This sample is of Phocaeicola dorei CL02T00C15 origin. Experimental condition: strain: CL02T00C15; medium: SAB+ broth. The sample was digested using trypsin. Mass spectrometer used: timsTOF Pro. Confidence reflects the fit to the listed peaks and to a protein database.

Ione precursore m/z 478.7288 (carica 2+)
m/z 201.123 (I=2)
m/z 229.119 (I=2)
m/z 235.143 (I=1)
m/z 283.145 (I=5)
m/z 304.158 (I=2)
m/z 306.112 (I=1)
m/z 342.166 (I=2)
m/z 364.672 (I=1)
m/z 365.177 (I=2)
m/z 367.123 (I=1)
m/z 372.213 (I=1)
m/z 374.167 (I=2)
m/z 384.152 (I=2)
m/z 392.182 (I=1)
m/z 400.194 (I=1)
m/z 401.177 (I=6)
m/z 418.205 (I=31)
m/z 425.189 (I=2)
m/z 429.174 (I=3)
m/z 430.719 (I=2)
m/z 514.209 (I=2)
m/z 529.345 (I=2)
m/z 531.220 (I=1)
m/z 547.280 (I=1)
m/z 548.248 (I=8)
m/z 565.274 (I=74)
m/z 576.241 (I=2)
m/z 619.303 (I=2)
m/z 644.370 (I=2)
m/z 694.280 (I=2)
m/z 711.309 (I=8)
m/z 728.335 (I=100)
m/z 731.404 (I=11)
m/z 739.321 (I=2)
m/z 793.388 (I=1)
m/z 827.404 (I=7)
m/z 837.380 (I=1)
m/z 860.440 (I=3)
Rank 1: EVYFNER (confidence 0.99)
Modified residues: none
Precursor mass error: +3.2 ppm
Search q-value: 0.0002
Stretches of unproven order: E6-R7
Fragment assignments: y2 (304.16); y3 (418.21); y4 (565.27); y5 (728.34); y5²⁺ (364.67); y6 (827.40); b2 (229.12); b3 (392.18); y3-H2O (400.19); y3-NH3 (401.18); y4-NH3 (548.25); y5-NH3 (711.31); b3-H2O (374.17); a2 (201.12)